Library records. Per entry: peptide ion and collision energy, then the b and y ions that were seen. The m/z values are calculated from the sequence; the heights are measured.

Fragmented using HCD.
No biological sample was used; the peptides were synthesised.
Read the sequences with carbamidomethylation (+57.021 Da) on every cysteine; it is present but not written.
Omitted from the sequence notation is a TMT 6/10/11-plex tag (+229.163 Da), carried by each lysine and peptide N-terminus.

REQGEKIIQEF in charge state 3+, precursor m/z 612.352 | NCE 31
166.086/0.62 y(1), 258.161/0.14 b(2)++, 415.222/0.19 b(5)++, 423.187/0.08 y(3)
593.851/0.43 b(6)++, 650.393/0.84 b(7)++, 706.935/1.00 b(8)++, 770.964/0.84 b(9)++
835.486/0.38 b(10)++, 1006.613/0.14 y(6), 1192.677/0.11 y(8)

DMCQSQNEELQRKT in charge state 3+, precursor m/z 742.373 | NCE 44
120.066/0.01 y(1), 317.216/0.01 y(3)++, 345.197/1.00 b(1), 437.787/0.08 y(5)++
476.238/0.44 b(2), 477.323/0.22 y(2), 502.309/0.05 y(6)++, 566.830/0.01 y(7)++
633.424/0.02 y(3), 636.268/0.35 b(3), 731.397/0.02 y(10)++, 761.483/0.02 y(4)
764.327/0.23 b(4), 851.359/0.11 b(5), 874.567/0.03 y(5), 940.961/0.01 y(13)++
979.417/0.06 b(6), 1003.610/0.01 y(6), 1093.460/0.05 b(7), 1132.652/0.01 y(7)
1222.503/0.02 b(8), 1246.695/0.02 y(8), 1351.546/0.03 b(9), 1461.786/0.02 y(10)

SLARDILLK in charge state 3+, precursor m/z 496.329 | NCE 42
245.184/0.01 y(2)++, 317.202/0.23 b(1), 329.216/0.19 b(4)++, 376.276/0.99 y(1)
386.729/0.74 b(5)++, 430.286/0.40 b(2), 443.271/0.10 b(6)++, 489.360/1.00 y(2)
493.832/0.03 y(6)++, 499.813/0.19 b(7)++, 501.323/0.34 b(3), 529.350/0.04 y(7)++
556.355/0.10 b(8)++, 585.892/0.05 y(8)++, 602.444/0.51 y(3), 657.424/0.12 b(4)
715.528/0.17 y(4), 772.451/0.06 b(5), 830.555/0.12 y(5), 885.536/0.03 b(6)
998.620/0.05 b(7), 1111.704/0.02 b(8)

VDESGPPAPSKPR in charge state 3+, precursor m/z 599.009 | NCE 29
175.119/0.10 y(1), 272.172/0.40 y(2), 315.218/0.06 y(3)++, 329.239/0.34 b(1)
407.261/0.84 y(5)++, 444.266/0.55 b(2), 491.306/0.12 y(7)++, 539.832/0.93 y(8)++
568.343/0.29 y(9)++, 573.308/0.45 b(3), 611.859/1.00 y(10)++, 676.380/0.73 y(11)++
717.362/0.95 b(5), 733.894/0.37 y(12)++, 762.427/0.24 b(11)++, 813.514/0.40 y(5)
884.552/0.06 y(6), 981.604/0.24 y(7), 982.504/0.12 b(8)

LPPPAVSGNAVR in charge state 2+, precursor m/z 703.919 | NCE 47
175.119/0.84 y(1), 274.187/0.11 y(2), 343.254/1.00 b(1), 345.224/0.12 y(3)
435.743/0.12 y(9)++, 440.307/0.11 b(2), 459.267/0.06 y(4), 484.270/0.11 y(10)++
516.289/0.20 y(5), 603.321/0.44 y(6), 702.389/0.32 y(7), 705.450/0.11 b(5)
773.426/0.31 y(8), 870.479/0.61 y(9), 967.532/0.26 y(10), 1064.585/0.33 y(11)